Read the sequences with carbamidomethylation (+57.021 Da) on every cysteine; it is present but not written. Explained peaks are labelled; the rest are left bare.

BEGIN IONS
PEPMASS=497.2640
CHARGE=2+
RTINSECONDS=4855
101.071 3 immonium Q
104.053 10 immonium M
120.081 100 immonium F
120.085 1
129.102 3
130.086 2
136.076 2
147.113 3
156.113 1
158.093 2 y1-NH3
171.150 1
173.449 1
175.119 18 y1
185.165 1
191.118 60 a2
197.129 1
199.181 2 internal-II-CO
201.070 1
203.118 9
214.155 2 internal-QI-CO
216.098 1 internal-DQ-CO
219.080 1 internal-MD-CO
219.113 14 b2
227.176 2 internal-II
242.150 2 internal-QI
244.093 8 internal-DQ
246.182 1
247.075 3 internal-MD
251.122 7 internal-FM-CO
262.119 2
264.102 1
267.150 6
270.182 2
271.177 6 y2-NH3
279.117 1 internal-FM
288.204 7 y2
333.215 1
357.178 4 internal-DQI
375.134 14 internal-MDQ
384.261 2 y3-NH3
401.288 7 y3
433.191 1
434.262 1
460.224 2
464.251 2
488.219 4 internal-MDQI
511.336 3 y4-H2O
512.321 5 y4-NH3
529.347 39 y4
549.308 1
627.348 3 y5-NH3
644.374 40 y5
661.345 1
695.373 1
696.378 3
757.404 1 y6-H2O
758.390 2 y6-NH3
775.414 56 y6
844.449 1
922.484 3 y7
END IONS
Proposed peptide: AFMDQIIR (prob. 0.99)
Mods: none | Error: +2.1 ppm | Explained intensity: 89% | Bond coverage: 7 of 7 | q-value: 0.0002 | Species: Fusobacterium nucleatum | Precursor neutral mass: 992.513 Da | Order not fixed by the main ion series: none

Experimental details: Sample origin: Fusobacterium nucleatum subsp. nucleatum ATCC 23726. The sample: strain: ATCC 23726; material: cells; genome: NZ_CP028109.1. Proteins were digested with trypsin. Acquisition: HCD on Orbitrap Fusion.